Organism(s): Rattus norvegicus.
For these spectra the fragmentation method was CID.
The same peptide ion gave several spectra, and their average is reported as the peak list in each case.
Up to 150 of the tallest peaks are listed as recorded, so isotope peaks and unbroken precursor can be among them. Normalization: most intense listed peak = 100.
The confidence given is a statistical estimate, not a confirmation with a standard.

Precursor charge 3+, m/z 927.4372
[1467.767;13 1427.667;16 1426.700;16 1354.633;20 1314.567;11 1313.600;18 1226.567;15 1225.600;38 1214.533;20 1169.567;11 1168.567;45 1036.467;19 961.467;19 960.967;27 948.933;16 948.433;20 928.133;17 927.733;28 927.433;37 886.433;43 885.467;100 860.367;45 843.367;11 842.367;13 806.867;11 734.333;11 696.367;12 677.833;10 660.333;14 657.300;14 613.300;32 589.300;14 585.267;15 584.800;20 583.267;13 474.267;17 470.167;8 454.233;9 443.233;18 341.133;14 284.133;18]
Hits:
1) EVSSGSQGQPEGAVIEGPGEPGAADLEGR (high, 90%)
Formula: C114H182N34O47; Bond coverage: 10 of 28; Protein match: Chloride intracellular channel protein 6 (Clic6, Q811Q2); Protein's organism: Rattus norvegicus; Residues the ladder does not order: E1-Q9, P10-A13, P18-E20, P21-A23, L26-R29
Labelled peaks:
474.27  y(4)
589.30  y(5)
660.33  y(6)
885.47  y(9)
443.23  y(9)^2+
1168.57  y(12)
584.80  y(12)^2+
1225.60  y(13)
613.30  y(13)^2+
1354.63  y(14)
677.83  y(14)^2+
1467.77  y(15)
734.33  y(15)^2+
960.97  y(20)^2+
860.37  b(9)
1214.53  b(13)
1313.60  b(14)
1426.70  b(15)
657.30  b(7)-H2O
842.37  b(9)-H2O
927.43  p^3+
454.23  internal-PEGAV
843.37  b(9)-H2O iso1
961.47  y(20)^2+ iso1
1169.57  y(12) iso1